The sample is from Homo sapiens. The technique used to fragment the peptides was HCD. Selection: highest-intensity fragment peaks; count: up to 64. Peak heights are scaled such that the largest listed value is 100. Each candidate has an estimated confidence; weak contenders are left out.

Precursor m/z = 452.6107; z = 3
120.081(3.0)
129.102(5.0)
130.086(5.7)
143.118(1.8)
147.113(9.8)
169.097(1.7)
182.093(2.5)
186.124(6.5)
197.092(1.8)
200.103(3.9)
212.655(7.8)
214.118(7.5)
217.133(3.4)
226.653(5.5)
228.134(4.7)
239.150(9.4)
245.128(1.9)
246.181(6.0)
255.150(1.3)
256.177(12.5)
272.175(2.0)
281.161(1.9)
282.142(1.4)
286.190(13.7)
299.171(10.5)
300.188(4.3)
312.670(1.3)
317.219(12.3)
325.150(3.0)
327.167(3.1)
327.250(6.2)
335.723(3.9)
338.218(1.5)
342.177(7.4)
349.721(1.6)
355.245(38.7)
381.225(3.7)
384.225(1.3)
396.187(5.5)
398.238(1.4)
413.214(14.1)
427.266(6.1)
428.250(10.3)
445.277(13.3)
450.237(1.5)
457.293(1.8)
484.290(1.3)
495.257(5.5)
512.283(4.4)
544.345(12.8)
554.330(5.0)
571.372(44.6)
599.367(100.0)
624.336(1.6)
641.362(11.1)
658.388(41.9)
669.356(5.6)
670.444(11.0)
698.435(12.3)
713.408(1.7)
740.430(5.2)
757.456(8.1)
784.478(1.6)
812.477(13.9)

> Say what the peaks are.
147.113	y1 +K
246.181	y2 +V
317.219	y3 +A
445.277	y4 +Q
544.345	y5 +V
658.388	y6 +N
757.456	y7 +V
256.177	b2 +VR
355.245	b3 +V
226.653	b4^2+ +P
599.367	b5 +F
300.188	b5^2+
698.435	b6 +V
349.721	b6^2+
812.477	b7 +N
129.102	y1-H2O
130.086	y1-NH3
427.266	y4-H2O
428.250	y4-NH3
641.362	y6-NH3
740.430	y7-NH3
239.150	b2-NH3
120.081	b2-NH3^2+
338.218	b3-NH3
327.250	a3
571.372	a5
670.444	a6
784.478	a7
186.124	int. VN-CO
200.103	int. QA
214.118	int. VN
217.133	int. PF-CO
228.134	int. VQ
245.128	int. PF
299.171	int. VQA
342.177	int. NVQ
398.238	int. VQAV
413.214	int. NVQA

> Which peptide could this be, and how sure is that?
VRVPFVNVQAVK
Confidence: 0.99

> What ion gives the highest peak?
m/z 599.367 is assigned as b5, that is, the first 5 residues (VRVPF), charge 1+.

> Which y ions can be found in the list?
y1, y2, y3, y4, y5, y6 and y7.

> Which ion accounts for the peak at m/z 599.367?
m/z 599.367 is due to b5, that is, the first 5 residues (VRVPF), charge 1+.